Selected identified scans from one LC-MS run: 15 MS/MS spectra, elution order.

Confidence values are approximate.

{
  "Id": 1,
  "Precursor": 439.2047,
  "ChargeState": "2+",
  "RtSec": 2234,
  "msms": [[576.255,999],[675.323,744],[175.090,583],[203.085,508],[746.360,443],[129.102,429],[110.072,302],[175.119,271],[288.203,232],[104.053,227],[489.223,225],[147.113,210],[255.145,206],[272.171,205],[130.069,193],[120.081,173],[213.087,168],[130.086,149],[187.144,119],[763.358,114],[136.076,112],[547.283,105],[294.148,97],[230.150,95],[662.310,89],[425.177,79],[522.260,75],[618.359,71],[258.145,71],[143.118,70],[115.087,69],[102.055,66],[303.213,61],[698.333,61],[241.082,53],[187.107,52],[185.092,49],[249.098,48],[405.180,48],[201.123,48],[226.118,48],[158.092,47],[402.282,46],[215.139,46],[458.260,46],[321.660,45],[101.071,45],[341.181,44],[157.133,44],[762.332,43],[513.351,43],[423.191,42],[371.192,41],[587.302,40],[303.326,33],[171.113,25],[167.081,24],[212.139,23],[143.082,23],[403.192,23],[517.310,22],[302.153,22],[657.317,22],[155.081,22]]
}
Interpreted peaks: 104.05 -> imm M; 143.12 -> int(AV-CO); 158.09 -> y1-NH3; 171.11 -> int(AV); 175.09 -> a2; 175.12 -> y1; 187.11 -> int(VS); 203.09 -> b2; 255.15 -> y2-NH3; 258.15 -> int(AVS); 272.17 -> y2; 302.15 -> b3; 489.22 -> y4; 576.26 -> y5; 657.32 -> y6-H2O; 675.32 -> y6; 746.36 -> y7
Shortlist:
1. MAVSGC[Carbamidomethyl]PR - 0.99
Molecular formula: C34H60N12O11S2
Error: +0.3 ppm
Share of listed intensity explained: 54%
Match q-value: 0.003
Residues whose order the peaks leave open: G5-C6

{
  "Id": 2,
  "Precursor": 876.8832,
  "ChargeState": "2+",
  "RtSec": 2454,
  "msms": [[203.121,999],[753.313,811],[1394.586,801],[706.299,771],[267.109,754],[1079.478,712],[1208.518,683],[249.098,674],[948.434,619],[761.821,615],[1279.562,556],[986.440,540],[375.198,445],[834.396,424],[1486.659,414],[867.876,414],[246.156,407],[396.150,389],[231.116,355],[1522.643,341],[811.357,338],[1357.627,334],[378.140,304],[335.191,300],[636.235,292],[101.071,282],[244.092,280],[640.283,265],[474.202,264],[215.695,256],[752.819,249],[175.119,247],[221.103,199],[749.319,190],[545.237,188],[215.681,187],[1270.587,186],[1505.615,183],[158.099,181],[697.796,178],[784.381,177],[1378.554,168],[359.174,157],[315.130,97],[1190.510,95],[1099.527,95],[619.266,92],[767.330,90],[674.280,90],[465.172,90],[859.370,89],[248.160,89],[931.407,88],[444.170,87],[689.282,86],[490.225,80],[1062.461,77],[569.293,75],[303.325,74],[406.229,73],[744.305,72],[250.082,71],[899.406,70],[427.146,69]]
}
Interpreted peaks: 101.07 -> imm Q; 175.12 -> y1; 203.12 -> a2; 231.12 -> b2; 244.09 -> int(QD); 246.16 -> y2; 315.13 -> int(QDA); 359.17 -> b3; 375.20 -> y3; 444.17 -> int(QDAE); 474.20 -> b4; 490.23 -> y4; 545.24 -> b5; 619.27 -> y5; 640.28 -> y11++; 674.28 -> b6; 697.80 -> y12++; 706.30 -> y6; 752.82 -> y13-H2O++; 753.31 -> y13-NH3++; 761.82 -> y13++; 811.36 -> y14++; 834.40 -> y7; 867.88 -> precursor-H2O++; 931.41 -> y8-NH3; 948.43 -> y8; 1079.48 -> y9; 1190.51 -> y10-H2O; 1208.52 -> y10; 1279.56 -> y11; 1378.55 -> b12; 1394.59 -> y12; 1505.62 -> y13-NH3; 1522.64 -> y13
Shortlist:
1. MVQDAEMNKSEDEAR - 0.99
Molecular formula: C68H113N21O29S2
Error: +3.6 ppm
Share of listed intensity explained: 66%
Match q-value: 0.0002
Residues whose order the peaks leave open: none

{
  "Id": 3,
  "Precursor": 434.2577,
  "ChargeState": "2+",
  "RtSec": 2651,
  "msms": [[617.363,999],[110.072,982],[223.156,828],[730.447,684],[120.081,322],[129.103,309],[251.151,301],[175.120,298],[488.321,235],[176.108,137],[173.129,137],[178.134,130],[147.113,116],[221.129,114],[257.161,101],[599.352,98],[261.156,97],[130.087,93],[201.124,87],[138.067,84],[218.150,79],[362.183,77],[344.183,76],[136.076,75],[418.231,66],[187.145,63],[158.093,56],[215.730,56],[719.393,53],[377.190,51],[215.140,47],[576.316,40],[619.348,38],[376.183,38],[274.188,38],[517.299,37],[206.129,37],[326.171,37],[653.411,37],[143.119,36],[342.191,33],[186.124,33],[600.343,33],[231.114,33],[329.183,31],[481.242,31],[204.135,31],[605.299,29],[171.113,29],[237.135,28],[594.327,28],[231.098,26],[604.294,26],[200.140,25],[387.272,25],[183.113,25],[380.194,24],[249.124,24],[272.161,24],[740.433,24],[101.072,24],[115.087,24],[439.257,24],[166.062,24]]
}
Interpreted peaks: 110.07 -> imm H; 158.09 -> y1-NH3; 175.12 -> y1; 187.15 -> int(TL-CO); 215.14 -> int(TL); 223.16 -> a2; 231.10 -> int(ET); 251.15 -> b2; 257.16 -> y2-NH3; 274.19 -> y2; 326.17 -> int(LET-H2O); 344.18 -> int(LET); 362.18 -> b3-H2O; 380.19 -> b3; 387.27 -> y3; 481.24 -> b4; 488.32 -> y4; 576.32 -> b5-H2O; 594.33 -> b5; 599.35 -> y5-H2O; 600.34 -> y5-NH3; 617.36 -> y5; 730.45 -> y6
Shortlist:
1. HLETLVR - 0.99
Molecular formula: C38H66N12O11
Error: +4.0 ppm
Share of listed intensity explained: 65%
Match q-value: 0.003
Residues whose order the peaks leave open: none

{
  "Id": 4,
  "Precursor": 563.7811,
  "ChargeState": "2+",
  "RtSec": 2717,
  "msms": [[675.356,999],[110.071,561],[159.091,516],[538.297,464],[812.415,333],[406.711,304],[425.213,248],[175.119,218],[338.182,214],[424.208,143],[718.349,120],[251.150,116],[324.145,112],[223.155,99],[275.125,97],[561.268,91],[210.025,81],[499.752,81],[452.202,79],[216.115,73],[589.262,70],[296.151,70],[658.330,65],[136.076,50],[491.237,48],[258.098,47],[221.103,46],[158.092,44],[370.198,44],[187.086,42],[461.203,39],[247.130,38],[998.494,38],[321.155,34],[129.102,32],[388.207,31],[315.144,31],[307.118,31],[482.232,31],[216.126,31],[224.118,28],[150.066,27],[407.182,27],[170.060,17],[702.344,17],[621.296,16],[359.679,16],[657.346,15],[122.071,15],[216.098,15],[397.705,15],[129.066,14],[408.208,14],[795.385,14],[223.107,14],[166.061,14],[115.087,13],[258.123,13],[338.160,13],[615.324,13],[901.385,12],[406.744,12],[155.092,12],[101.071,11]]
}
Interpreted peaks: 101.07 -> a2; 110.07 -> imm H; 129.07 -> b2; 136.08 -> imm Y; 158.09 -> y1-NH3; 159.09 -> imm W; 175.12 -> y1; 223.16 -> int(HI-CO); 247.13 -> int(HH-CO); 251.15 -> int(HI); 258.12 -> int(AW); 275.13 -> int(HH); 296.15 -> int(WH-CO); 315.14 -> b3; 321.16 -> y2-NH3; 324.15 -> int(WH); 338.18 -> y2; 388.21 -> int(HHI); 397.71 -> y6-H2O++; 406.71 -> y6++; 424.21 -> a4; 425.21 -> y3; 452.20 -> b4; 461.20 -> int(WHH); 491.24 -> y7-NH3++; 499.75 -> y7++; 538.30 -> y4; 561.27 -> a5; 589.26 -> b5; 657.35 -> y5-H2O; 658.33 -> y5-NH3; 675.36 -> y5; 702.34 -> b6; 795.39 -> y6-NH3; 812.42 -> y6; 998.49 -> y7
Shortlist:
1. GAWHHISYR - 0.99
Molecular formula: C52H71N17O12
Error: +0.7 ppm
Share of listed intensity explained: 86%
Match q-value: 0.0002
Residues whose order the peaks leave open: G1-A2

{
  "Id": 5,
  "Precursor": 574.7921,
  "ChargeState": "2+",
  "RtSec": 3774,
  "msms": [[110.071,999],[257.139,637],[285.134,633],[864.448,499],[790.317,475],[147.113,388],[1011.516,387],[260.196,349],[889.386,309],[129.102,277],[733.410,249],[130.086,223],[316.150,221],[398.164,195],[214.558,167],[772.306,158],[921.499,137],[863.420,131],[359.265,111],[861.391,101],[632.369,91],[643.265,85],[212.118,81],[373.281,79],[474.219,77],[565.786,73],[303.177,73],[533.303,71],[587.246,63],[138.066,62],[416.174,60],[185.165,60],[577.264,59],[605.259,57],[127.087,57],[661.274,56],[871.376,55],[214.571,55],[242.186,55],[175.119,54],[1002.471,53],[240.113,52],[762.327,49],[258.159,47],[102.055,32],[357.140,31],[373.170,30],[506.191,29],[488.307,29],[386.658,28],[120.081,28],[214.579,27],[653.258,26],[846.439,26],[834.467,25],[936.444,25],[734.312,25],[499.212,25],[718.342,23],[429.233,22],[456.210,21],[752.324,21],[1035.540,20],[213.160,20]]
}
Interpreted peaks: 102.06 -> imm E; 110.07 -> imm H; 120.08 -> imm F; 129.10 -> y1-H2O; 130.09 -> y1-NH3; 147.11 -> y1; 185.17 -> int(VL-CO); 213.16 -> int(VL); 242.19 -> y2-H2O; 257.14 -> a2; 260.20 -> y2; 285.13 -> b2; 316.15 -> int(SEV); 359.27 -> y3; 373.17 -> int(GSEV); 386.66 -> b7-H2O++; 398.16 -> b3-H2O; 416.17 -> b3; 429.23 -> int(SEVL); 488.31 -> y4; 499.21 -> b4-H2O; 565.79 -> precursor-H2O++; 643.27 -> b6-H2O; 661.27 -> b6; 733.41 -> y7; 762.33 -> a7; 772.31 -> b7-H2O; 790.32 -> b7; 846.44 -> y8-H2O; 861.39 -> a8; 864.45 -> y8; 871.38 -> b8-H2O; 889.39 -> b8; 1002.47 -> b9; 1011.52 -> y9
Shortlist:
1. HFMTGSEVLK - 0.99
Molecular formula: C51H81N13O15S
Error: +0.1 ppm
Share of listed intensity explained: 81%
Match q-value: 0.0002
Residues whose order the peaks leave open: T4-S6

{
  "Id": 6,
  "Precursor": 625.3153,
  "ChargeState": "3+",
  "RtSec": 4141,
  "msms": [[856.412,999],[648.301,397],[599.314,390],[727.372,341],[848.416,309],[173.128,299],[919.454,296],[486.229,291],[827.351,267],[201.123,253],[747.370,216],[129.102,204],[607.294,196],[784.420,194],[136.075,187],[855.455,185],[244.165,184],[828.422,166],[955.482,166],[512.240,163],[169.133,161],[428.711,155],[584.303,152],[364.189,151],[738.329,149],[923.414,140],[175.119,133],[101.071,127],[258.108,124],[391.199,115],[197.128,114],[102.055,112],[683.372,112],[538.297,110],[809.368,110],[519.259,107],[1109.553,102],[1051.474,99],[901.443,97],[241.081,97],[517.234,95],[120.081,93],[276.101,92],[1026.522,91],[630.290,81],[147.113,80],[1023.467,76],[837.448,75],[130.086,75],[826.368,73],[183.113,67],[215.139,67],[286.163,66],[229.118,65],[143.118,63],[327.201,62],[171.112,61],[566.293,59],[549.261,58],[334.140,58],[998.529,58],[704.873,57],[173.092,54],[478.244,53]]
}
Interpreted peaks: 101.07 -> imm Q; 102.06 -> imm E; 120.08 -> b2-NH3++; 129.10 -> y1-H2O; 130.09 -> y1-NH3; 143.12 -> int(VA-CO); 147.11 -> y1; 171.11 -> int(VA); 173.09 -> int(AT); 229.12 -> int(DI); 244.17 -> y2; 258.11 -> int(QE); 276.10 -> int(QM[Oxidation]); 327.20 -> y3-CH4SO; 364.19 -> b6++; 391.20 -> y3; 428.71 -> b7++; 478.24 -> b8++; 486.23 -> b4; 519.26 -> y4; 584.30 -> y5-CH4SO; 599.31 -> b5; 630.29 -> y5-H2O; 648.30 -> y5; 683.37 -> y6-CH4SO; 727.37 -> b6; 747.37 -> y6; 784.42 -> y7-CH4SO; 828.42 -> a7; 848.42 -> y7; 855.46 -> y8-CH4SO; 856.41 -> b7; 901.44 -> y8-H2O; 919.45 -> y8; 955.48 -> b8; 998.53 -> a9; 1026.52 -> b9; 1109.55 -> b10-H2O
Shortlist:
1. VRDDIQEVATVEQM[Oxidation]PK - 0.99
Molecular formula: C78H132N22O29S
Error: -0.6 ppm
Share of listed intensity explained: 67%
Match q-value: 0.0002
Residues whose order the peaks leave open: V1-D4
Probably co-isolated: SIQNAMGFNNR, 2+, precursor 626.30. Ions: 175.12 -> y1; 201.12 -> b2; 607.29 -> y5; 738.33 -> y6; 809.37 -> y7; 923.41 -> y8; 1051.47 -> y9

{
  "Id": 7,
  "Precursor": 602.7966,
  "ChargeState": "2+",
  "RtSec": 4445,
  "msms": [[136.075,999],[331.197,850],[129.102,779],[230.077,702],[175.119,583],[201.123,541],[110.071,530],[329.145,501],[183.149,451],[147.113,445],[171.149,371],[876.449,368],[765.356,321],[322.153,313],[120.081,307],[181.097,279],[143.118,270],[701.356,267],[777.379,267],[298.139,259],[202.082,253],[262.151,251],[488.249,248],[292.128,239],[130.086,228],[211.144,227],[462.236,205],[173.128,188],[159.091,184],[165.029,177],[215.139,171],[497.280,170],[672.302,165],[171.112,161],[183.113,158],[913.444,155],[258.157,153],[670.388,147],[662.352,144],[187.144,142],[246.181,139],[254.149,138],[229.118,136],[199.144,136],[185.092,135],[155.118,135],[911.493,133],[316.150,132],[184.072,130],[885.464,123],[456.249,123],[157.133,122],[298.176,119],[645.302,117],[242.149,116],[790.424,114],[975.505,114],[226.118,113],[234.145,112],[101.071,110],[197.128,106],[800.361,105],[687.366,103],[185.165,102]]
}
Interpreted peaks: 129.10 -> y1-H2O; 130.09 -> y1-NH3; 147.11 -> y1; 202.08 -> a2; 230.08 -> b2; 234.15 -> y2; 298.14 -> int(VDT-H2O); 316.15 -> int(VDT); 329.15 -> b3; 331.20 -> y3; 462.24 -> y4; 662.35 -> y6; 777.38 -> y7; 876.45 -> y8
Shortlist:
1. NDVVDTVMPSK - 0.99
Molecular formula: C50H85N13O19S
Error: -1.6 ppm
Share of listed intensity explained: 33%
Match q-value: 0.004
Residues whose order the peaks leave open: N1-D2, T6-V7

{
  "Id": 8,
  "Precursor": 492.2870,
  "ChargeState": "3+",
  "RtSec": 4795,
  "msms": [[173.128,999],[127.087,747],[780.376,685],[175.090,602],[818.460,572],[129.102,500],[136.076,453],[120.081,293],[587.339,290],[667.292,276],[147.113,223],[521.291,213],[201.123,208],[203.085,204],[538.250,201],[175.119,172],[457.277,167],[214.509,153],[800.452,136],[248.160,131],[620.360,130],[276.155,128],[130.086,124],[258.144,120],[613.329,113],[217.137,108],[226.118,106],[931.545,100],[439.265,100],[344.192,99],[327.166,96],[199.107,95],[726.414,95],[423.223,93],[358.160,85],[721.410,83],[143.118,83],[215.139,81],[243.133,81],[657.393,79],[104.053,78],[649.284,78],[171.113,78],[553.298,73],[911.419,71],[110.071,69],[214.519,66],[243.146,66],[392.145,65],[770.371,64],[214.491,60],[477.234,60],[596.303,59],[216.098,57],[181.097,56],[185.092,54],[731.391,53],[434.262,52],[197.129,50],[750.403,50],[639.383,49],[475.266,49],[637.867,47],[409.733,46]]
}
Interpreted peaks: 129.10 -> y1-H2O; 130.09 -> y1-NH3; 147.11 -> y1; 173.13 -> a2; 201.12 -> b2; 248.16 -> y2; 344.19 -> int(TNK); 409.73 -> y8++; 434.26 -> y4; 457.28 -> int(LTNK); 521.29 -> y5; 587.34 -> y11++; 620.36 -> y6; 637.87 -> y12++; 639.38 -> b6-H2O; 657.39 -> b6; 721.41 -> y7; 800.45 -> y8-H2O; 818.46 -> y8; 931.55 -> y9
Shortlist:
1. SLTNKLPTVSSVTK - 0.99
Molecular formula: C64H115N17O22
Error: -0.7 ppm
Share of listed intensity explained: 40%
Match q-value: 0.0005
Residues whose order the peaks leave open: S1-L2, N4-K5, S11-V12

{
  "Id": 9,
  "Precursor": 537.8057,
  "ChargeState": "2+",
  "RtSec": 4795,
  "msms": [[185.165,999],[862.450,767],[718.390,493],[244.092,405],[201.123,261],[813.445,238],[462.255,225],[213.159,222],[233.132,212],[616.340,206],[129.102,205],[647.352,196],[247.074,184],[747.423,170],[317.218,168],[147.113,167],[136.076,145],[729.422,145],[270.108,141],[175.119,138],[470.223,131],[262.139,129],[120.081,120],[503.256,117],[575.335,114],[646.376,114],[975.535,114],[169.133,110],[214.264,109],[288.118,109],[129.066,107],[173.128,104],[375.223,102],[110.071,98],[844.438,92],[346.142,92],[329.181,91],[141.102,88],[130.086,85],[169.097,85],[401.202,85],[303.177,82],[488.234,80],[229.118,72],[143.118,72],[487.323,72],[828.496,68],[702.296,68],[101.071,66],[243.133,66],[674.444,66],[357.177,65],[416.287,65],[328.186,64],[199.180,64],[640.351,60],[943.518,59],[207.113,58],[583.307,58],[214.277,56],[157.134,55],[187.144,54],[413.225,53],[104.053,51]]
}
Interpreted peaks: 129.10 -> y1-H2O; 130.09 -> y1-NH3; 147.11 -> y1; 185.17 -> a2; 213.16 -> b2; 262.14 -> y2; 270.11 -> int(DTA-H2O); 288.12 -> int(DTA); 328.19 -> b3; 375.22 -> y3; 401.20 -> int(IDTA); 462.26 -> y4; 575.34 -> y5; 646.38 -> y6; 747.42 -> y7; 844.44 -> y8-H2O; 862.45 -> y8; 975.54 -> y9
Shortlist:
1. VIDTALSIDK - 0.99
Molecular formula: C47H83N11O17
Error: +0.0 ppm
Share of listed intensity explained: 42%
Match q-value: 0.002
Residues whose order the peaks leave open: none

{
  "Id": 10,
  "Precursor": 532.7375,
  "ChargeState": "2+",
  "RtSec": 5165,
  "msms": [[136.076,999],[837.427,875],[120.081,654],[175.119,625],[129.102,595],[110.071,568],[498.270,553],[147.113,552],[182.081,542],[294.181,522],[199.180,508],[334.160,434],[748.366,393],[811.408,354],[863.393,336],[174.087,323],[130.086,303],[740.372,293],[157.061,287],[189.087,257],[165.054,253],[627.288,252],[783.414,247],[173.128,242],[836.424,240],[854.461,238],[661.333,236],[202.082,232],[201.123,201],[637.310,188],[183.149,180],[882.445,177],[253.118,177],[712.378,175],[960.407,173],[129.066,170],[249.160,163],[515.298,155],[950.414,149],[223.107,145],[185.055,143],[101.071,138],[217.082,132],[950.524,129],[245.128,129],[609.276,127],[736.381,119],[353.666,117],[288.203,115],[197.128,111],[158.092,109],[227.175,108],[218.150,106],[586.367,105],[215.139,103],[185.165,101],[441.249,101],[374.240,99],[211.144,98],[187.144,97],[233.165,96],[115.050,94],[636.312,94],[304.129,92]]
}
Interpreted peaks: 120.08 -> imm F; 129.10 -> y1-H2O; 130.09 -> y1-NH3; 136.08 -> imm Y; 147.11 -> y1; 174.09 -> a2; 185.06 -> b2-NH3; 202.08 -> b2; 294.18 -> y2; 441.25 -> y3; 498.27 -> y4; 661.33 -> y5; 748.37 -> y6; 863.39 -> y7
Shortlist:
1. NSDSYGFFK - 0.99
Molecular formula: C49H65N11O16
Error: -0.6 ppm
Share of listed intensity explained: 36%
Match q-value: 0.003
Residues whose order the peaks leave open: N1-S2

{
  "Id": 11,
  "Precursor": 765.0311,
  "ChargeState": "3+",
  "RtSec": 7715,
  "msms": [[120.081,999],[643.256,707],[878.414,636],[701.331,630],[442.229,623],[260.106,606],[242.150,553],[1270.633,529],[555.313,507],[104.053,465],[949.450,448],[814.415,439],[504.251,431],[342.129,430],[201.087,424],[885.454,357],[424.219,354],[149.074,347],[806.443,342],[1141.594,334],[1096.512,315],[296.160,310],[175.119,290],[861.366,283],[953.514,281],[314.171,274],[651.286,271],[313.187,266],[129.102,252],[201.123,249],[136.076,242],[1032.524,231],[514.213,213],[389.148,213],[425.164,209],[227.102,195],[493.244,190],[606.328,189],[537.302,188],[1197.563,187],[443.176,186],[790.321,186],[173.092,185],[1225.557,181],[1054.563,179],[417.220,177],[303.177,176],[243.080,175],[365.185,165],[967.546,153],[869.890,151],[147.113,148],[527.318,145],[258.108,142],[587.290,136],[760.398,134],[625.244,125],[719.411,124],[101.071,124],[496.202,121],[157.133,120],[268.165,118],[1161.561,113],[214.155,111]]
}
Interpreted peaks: 101.07 -> imm Q; 104.05 -> imm M; 120.08 -> imm F; 173.09 -> a2; 175.12 -> y1; 201.09 -> b2; 214.16 -> int(LQ-CO); 227.10 -> int(PE); 242.15 -> int(LQ); 296.16 -> b3-H2O; 303.18 -> y2; 313.19 -> int(ALQ); 314.17 -> b3; 342.13 -> int(PED); 417.22 -> y3; 424.22 -> b4-H2O; 442.23 -> b4; 443.18 -> int(PEDT); 504.25 -> y4; 514.21 -> int(PEDTA); 527.32 -> a5; 537.30 -> b5-H2O; 555.31 -> b5; 587.29 -> y5-CH4SO; 643.26 -> int(PEDTAE); 651.29 -> y5; 701.33 -> y6-CH4SO; 814.42 -> y7-CH4SO; 861.37 -> y15-NH3++; 869.89 -> y15++; 878.41 -> y7; 885.45 -> y8-CH4SO; 949.45 -> y8; 1032.52 -> y9-CH4SO; 1096.51 -> y9; 1161.56 -> y10-CH4SO; 1197.56 -> b11; 1225.56 -> y10
Shortlist:
1. EALQIPEDTAEFAINM[Oxidation]SNQR - 0.99
Molecular formula: C96H153N27O36S
Error: +1.0 ppm
Share of listed intensity explained: 68%
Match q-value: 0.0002
Residues whose order the peaks leave open: E1-A2, P6-A10, I14-N15

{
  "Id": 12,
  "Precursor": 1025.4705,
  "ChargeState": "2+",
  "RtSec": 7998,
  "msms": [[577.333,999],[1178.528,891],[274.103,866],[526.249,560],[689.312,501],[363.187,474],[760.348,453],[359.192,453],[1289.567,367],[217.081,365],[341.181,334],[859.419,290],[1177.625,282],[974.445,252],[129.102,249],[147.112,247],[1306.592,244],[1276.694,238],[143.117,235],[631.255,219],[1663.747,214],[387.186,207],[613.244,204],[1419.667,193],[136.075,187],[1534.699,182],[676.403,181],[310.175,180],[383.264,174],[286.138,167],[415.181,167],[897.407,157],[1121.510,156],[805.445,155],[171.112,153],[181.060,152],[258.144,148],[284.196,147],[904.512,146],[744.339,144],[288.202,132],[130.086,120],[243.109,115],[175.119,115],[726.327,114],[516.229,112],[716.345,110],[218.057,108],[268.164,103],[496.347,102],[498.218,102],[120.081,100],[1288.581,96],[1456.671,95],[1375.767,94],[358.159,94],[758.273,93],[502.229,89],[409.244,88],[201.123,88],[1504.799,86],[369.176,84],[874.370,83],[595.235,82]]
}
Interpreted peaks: 120.08 -> imm F; 129.10 -> y1-H2O; 130.09 -> y1-NH3; 136.08 -> imm Y; 143.12 -> int(GI-CO); 147.11 -> y1; 171.11 -> int(GI); 217.08 -> b2; 258.14 -> y2-H2O; 274.10 -> b3; 286.14 -> int(DGI); 358.16 -> int(IED); 359.19 -> a4; 363.19 -> y3; 369.18 -> b4-H2O; 387.19 -> b4; 415.18 -> int(DGIE); 498.22 -> b5-H2O; 516.23 -> b5; 526.25 -> y4; 613.24 -> b6-H2O; 631.26 -> b6; 689.31 -> y5; 716.35 -> a7; 726.33 -> b7-H2O; 744.34 -> b7; 760.35 -> y6; 859.42 -> y7; 974.45 -> y8; 1121.51 -> y9; 1178.53 -> y10; 1288.58 -> y11-H2O; 1289.57 -> y11-NH3; 1306.59 -> y11; 1419.67 -> y12; 1534.70 -> y13; 1663.75 -> y14
Shortlist:
1. TDGIEDLQGFDVAYYSEK - 0.99
Molecular formula: C91H132N20O34
Error: +2.4 ppm
Share of listed intensity explained: 68%
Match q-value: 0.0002
Residues whose order the peaks leave open: T1-D2, S16-E17
Probably co-isolated: GC[Carbamidomethyl]NQSEVVC[Carbamidomethyl]LVEVPAVYK, 2+, precursor 1026.00. Ions: 218.06 -> b2; 310.18 -> y2; 409.24 -> y3; 577.33 -> y5; 676.40 -> y6; 805.45 -> y7; 874.37 -> b8; 904.51 -> y8; 1177.63 -> y10; 1276.69 -> y11; 1375.77 -> y12; 1504.80 -> y13

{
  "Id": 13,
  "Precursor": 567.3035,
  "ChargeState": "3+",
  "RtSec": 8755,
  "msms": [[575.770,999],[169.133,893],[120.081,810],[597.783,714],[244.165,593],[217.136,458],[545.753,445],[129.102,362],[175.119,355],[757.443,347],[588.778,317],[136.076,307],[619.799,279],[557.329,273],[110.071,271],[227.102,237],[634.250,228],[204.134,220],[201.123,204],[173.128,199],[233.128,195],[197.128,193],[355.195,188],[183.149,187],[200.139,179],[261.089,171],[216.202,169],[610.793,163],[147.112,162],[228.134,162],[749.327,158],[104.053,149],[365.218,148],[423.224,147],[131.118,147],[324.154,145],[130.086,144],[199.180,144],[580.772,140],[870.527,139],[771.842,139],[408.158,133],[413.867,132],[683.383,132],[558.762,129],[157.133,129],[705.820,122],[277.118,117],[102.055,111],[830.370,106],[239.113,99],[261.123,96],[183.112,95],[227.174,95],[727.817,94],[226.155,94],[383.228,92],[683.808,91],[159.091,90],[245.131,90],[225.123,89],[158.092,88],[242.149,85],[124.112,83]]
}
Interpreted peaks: 102.06 -> imm E; 104.05 -> imm M; 120.08 -> imm F; 129.10 -> y1-H2O; 130.09 -> y1-NH3; 147.11 -> y1; 226.16 -> y2-H2O; 244.17 -> y2; 261.09 -> b2; 324.15 -> int(PEP); 355.20 -> y3-H2O; 408.16 -> b3; 423.22 -> int(PEPV); 557.33 -> y5; 634.25 -> b5; 757.44 -> y7; 830.37 -> b7; 870.53 -> y8
Shortlist:
1. MEFPEPVISIAIEPK - 0.99
Molecular formula: C79H126N16O23S
Error: -0.9 ppm
Share of listed intensity explained: 30%
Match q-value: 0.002
Residues whose order the peaks leave open: M1-E2, P4-E5, P6-V7, S9-I10, A11-E13

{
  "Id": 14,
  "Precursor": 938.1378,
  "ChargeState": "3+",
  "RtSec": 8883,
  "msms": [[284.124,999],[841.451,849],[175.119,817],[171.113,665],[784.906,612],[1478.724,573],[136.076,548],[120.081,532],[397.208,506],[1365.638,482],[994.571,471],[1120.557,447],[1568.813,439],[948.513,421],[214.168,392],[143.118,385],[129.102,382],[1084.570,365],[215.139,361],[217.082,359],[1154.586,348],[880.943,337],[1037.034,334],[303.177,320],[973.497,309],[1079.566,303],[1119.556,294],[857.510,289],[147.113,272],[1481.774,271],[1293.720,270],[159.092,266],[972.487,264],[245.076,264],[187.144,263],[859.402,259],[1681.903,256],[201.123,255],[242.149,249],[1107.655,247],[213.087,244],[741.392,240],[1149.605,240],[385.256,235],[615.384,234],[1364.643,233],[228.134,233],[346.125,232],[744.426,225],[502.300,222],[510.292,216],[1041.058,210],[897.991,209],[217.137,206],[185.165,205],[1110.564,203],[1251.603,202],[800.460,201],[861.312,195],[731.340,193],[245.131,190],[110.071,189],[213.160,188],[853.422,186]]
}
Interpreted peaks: 110.07 -> imm H; 143.12 -> a2; 171.11 -> b2; 175.12 -> y1; 346.13 -> int(TDE); 502.30 -> y4; 615.38 -> y5; 741.39 -> y13++; 744.43 -> y6; 784.91 -> y14++; 841.45 -> y15++; 857.51 -> y7; 897.99 -> y16++; 948.51 -> y17++; 994.57 -> y8; 1041.06 -> y19++; 1084.57 -> y20++; 1107.66 -> y9; 1293.72 -> y11; 1481.77 -> y13; 1568.81 -> y14; 1681.90 -> y15
Shortlist:
1. VATDEESGQTIISGMGELHLEILVDR - 0.99
Molecular formula: C119H198N32O44S
Error: -1.6 ppm
Share of listed intensity explained: 38%
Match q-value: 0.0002
Residues whose order the peaks leave open: V1-A2, T3-E6, G8-Q9, G14-M15, G16-E17, L23-D25

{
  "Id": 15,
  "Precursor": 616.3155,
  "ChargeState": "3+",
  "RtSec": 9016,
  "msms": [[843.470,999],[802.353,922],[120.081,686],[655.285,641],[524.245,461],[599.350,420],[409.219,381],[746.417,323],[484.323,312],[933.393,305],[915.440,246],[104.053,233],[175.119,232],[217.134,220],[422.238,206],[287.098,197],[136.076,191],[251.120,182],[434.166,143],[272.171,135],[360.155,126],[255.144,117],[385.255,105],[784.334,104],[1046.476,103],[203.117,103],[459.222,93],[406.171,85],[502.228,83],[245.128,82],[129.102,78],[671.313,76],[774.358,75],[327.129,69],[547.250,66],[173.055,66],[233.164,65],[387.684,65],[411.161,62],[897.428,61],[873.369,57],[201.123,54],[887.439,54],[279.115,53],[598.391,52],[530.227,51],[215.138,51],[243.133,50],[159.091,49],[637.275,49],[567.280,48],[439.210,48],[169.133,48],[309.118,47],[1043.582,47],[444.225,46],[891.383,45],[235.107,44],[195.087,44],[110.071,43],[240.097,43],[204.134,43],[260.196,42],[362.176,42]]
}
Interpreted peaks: 120.08 -> imm F; 173.06 -> b2; 175.12 -> y1; 201.12 -> int(SL); 215.14 -> int(IE-CO); 217.13 -> int(PF-CO); 243.13 -> int(IE); 245.13 -> int(PF); 255.14 -> y2-NH3; 272.17 -> y2; 287.10 -> b3; 360.16 -> int(PFD); 385.26 -> y3; 406.17 -> a4; 422.24 -> y7++; 434.17 -> b4; 459.22 -> int(PFDV); 484.32 -> y4; 530.23 -> b5-NH3; 547.25 -> b5; 599.35 -> y5; 746.42 -> y6; 843.47 -> y7; 873.37 -> b8-H2O; 891.38 -> b8; 1043.58 -> y9
Shortlist:
1. DGNFIEQSLPFDVIPR - 0.99
Molecular formula: C84H127N21O26
Error: -0.8 ppm
Share of listed intensity explained: 48%
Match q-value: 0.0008
Residues whose order the peaks leave open: D1-G2, E6-Q7

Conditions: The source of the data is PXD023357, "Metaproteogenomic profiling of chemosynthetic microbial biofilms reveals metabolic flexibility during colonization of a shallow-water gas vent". Experimental condition: organism: microbial mat metagenome (Epsilon- and Gammaproteobacteria); material: filamentous microbial biofilm; setting: shallow-water marine gas vent, about 3 m depth; extract: total protein, Laemmli buffer and urea, in-gel trypsin digest; method: label-free nanoLC-MS/MS, C18, Q Exactive HF, data-dependent acquisition. Cleaved with trypsin.